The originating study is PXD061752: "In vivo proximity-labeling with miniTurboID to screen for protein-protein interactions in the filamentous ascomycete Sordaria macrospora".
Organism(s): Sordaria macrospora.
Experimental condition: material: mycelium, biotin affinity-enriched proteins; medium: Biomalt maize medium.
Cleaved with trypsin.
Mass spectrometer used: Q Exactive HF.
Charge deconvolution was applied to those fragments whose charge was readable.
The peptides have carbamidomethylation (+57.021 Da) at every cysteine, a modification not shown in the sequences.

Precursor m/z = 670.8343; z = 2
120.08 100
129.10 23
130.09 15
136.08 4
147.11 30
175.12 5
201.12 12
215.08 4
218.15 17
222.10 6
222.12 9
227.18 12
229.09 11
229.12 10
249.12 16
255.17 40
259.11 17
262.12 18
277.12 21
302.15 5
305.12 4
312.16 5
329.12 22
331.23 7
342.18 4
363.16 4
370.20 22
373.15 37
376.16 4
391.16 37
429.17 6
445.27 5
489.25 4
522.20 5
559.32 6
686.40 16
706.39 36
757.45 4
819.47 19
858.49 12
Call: (fo)-TFNMLFNNLAK
Probability: 90%
Modified residues: formylation on the N-terminus | Calculated mass: 1339.6595 Da | Intensity explained: 70% | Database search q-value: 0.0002 | Source protein: Metal resistance protein YCF1 (SMACR_01966, A0A8S8ZFP1) | Protein's organism: Sordaria macrospora | Order not shown by the fragments: T1-F2
Ions assigned: imm F at 120.08, y1-18 at 129.10, y1-17 at 130.09, y1 at 147.11, y2-17 at 201.12, y2 at 218.15, internal NN at 229.09, a2 at 249.12, b2-18 at 259.11, internal FN at 262.12, b2 at 277.12, y3 at 331.23, internal NNL at 342.18, a3 at 363.16, b3-18 at 373.15, internal FNN at 376.16, b3 at 391.16, y4 at 445.27, internal LFNN at 489.25, b4 at 522.20, y5 at 559.32, y6 at 706.39, y7 at 819.47